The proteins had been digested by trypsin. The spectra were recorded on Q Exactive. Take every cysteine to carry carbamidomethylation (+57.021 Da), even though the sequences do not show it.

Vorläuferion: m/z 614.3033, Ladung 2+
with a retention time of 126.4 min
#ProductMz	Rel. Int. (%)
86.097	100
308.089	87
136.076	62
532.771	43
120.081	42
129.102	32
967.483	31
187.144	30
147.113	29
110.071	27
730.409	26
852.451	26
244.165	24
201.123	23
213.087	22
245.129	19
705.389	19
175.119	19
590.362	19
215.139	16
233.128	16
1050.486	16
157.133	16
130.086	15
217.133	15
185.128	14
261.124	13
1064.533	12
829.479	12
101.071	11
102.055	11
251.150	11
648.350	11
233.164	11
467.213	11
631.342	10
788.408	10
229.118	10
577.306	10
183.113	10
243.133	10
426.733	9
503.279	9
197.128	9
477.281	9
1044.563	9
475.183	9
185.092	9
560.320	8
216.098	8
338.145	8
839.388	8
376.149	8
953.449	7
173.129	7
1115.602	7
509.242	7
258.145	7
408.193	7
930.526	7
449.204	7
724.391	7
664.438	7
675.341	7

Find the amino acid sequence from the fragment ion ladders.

For the precursor at m/z 614.3033 in charge state 2+, the neutral mass is 1226.592 Da.

y series read C-terminus first; origin at water plus a proton (19.018):
y1 147.113: +128.095 = K
y? 477.281: +330.168 = an open gap
y? 590.362: +113.081 = L/I
y? 705.389: +115.027 = D
y? 852.451: +147.062 = F
y? 967.483: +115.032 = D
y? 1064.533: +97.050 = P
The whole peptide (MH+) lies 163.07 above the last y ion, matching Y

For the b series, read from the N-terminus and start from a proton (1.007):
b2 261.124: +260.117 = a mass that would fit L/I + M(+15.99), or P + Y
b3 376.149: +115.025 = D

Partial sequence: YPDFDL<gap 330.168>K. L is written for L/I.

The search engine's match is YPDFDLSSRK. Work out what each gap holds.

SSR weighs 330.165, for the gap of 330.168.
Peptide mass: 1226.593 Da (calculated).

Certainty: 0.99
Marked peaks: y1 (147.11), y4 (477.28), y5 (590.36), y6 (705.39), y7 (852.45), y7++ (426.73), y8 (967.48), y9 (1064.53), y9++ (532.77), b2 (261.12), b3 (376.15), y1-H2O (129.10), y1-NH3 (130.09), a2 (233.13), internal-LS-CO (173.13), internal-LS-H2O (183.11), internal-PD-CO (185.09), internal-LS (201.12), internal-PD (213.09), internal-DL (229.12), internal-PDFD (475.18), immonium L/I (86.10), immonium F (120.08), immonium Y (136.08)
Probably co-isolated: IANTVVQNLEK (2+, m/z 614.85): b2 (185.13), y4 (503.28), y5 (631.34), y6 (730.41), y7 (829.48), y8 (930.53), y9 (1044.56), y10 (1115.60)